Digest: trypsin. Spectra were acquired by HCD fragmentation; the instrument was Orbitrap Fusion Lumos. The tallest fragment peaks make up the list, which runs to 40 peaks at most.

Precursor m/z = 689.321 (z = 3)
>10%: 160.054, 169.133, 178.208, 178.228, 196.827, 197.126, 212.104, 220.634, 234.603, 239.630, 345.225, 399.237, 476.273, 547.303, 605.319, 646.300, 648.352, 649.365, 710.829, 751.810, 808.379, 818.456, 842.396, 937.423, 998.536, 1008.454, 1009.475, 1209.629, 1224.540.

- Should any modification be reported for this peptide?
  Yes. Modification entry: carbamidomethylation on C2, a diglycine remnant of ubiquitin on K3 and carbamidomethylation on C12.

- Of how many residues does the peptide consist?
  Length: 18 residues.

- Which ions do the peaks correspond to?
  345.225,y3 +GLR
476.273,y4 +M
547.303,y5 +A
648.352,y6 +T
808.379,y7 +C[+57.0215]
937.423,y8 +E
1008.454,y9 +A
1224.540,y11 +SE
710.829,y13++ +PV
646.300,b5
751.810,b13-NH3++
399.237,int K[+114.0429]GV

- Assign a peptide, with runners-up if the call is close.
  SC[+57.0215]K[+114.0429]GVPVSEAEC[+57.0215]TAMGLR
Confidence: secure

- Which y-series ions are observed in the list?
  y3, y4, y5, y6, y7, y8, y9, y11 and y13.

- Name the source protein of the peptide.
  Mitochondrial amidoxime reducing component 2 (MTARC2, Q969Z3), residues 67 to 84; it is shared, with other genes numbering 1.

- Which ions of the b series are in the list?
  b5.

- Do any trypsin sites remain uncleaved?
  Missed sites: 0.